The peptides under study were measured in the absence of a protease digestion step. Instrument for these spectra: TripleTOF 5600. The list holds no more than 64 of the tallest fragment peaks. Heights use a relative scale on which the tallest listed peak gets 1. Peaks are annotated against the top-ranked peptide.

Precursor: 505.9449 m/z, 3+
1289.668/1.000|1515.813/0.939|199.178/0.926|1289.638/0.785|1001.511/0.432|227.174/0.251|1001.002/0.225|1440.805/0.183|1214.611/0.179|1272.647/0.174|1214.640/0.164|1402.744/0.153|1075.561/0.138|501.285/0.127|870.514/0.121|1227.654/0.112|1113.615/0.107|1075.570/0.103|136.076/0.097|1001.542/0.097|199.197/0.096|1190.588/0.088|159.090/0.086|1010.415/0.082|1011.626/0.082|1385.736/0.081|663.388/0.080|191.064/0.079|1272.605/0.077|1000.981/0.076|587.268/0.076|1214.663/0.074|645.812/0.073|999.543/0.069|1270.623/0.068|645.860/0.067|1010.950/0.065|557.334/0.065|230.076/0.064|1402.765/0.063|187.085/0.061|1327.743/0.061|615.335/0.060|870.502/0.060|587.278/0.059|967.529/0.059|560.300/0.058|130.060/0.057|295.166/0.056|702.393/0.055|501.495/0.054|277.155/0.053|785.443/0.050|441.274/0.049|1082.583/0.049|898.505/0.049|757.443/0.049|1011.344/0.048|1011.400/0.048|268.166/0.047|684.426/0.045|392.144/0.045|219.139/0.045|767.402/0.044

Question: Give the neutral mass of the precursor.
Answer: Using (m/z − 1.00728) × 3, the mass is 1514.813 Da.

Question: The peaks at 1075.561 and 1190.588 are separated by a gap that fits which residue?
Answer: The observed gap, 115.027, agrees with the residue mass of aspartate (D), 115.027.

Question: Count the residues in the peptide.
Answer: A total of 15 residues.

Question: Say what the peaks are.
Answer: 191.064 y2; 392.144 y4; 1075.561 y11; 1190.588 y12; 1289.638 y13; 1402.744 y14; 227.174 b2; 441.274 b4; 663.388 b13^2; 1440.805 b14; 1001.511 y10-NH3; 587.278 y12-NH3^2; 1272.647 y13-NH3; 1385.736 y14-NH3; 199.178 a2

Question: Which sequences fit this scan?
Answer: {"LIVDGRGKATISNDG": 0.99}